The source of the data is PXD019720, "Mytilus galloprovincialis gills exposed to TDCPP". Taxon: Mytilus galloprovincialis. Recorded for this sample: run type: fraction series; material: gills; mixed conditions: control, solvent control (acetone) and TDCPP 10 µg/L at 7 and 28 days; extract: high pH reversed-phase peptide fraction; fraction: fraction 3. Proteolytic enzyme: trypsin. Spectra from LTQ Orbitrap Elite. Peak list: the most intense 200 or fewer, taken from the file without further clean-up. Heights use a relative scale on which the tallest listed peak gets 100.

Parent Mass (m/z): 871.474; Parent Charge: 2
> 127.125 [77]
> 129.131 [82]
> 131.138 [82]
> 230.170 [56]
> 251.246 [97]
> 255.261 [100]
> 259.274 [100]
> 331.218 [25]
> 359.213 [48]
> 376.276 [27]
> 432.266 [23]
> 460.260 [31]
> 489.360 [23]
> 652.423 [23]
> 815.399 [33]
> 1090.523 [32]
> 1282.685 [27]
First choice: [+229.1629]-ETPEEFQYIK[+229.1629] (confidence 99%)
Calculated monoisotopic mass: 1740.9340 Da | Intensity explained: 67% | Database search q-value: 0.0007 | Protein: SCO-spondin (MGAL_10B040589, A0A8B6DPQ0)
Annotation: 127.125 reporter ion, 129.131 reporter ion, 131.138 reporter ion, 230.170 tag ion, 331.218 a1+, 359.213 b1+, 376.276 y1+, 432.266 a2+, 460.260 b2+, 489.360 y2+, 652.423 y3+, 815.399 b5+, 1090.523 b7+, 1282.685 y8+